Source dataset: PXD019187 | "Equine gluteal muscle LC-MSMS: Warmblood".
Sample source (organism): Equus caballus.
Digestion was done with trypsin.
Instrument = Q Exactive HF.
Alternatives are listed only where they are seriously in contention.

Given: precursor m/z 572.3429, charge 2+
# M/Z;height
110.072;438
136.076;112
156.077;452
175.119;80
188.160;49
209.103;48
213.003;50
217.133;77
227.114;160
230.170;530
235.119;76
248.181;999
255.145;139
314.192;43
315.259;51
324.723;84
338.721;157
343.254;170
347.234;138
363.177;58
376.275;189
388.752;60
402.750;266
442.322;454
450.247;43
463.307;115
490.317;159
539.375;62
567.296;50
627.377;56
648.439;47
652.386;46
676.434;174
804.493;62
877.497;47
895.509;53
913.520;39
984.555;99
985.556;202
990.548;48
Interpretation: (+229.16)-LVPHQLAH
Confidence: confident
PTMs: a TMT 6/10/11-plex tag on the N-terminus
Calculated monoisotopic mass: 1142.6763 Da
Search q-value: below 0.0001
Protein: Cytochrome c oxidase subunit 5B, mitochondrial (ANKRD23, A0A3Q2HIK9)
Residues: 119-126
Neutral mass: 1142.671 Da
Identified fragments:
- 110.072: Imm-H
- 156.077: y(1)
- 209.103: y(2)-H2O
- 227.114: y(2)
- 230.170: whole tag
- 315.259: a(1)
- 338.721: b(4)++
- 343.254: b(1)
- 363.177: int. PHQ
- 402.750: b(5)++
- 442.322: b(2)
- 450.247: y(4)-H2O
- 539.375: b(3)
- 648.439: a(4)
- 676.434: b(4)
- 804.493: b(5)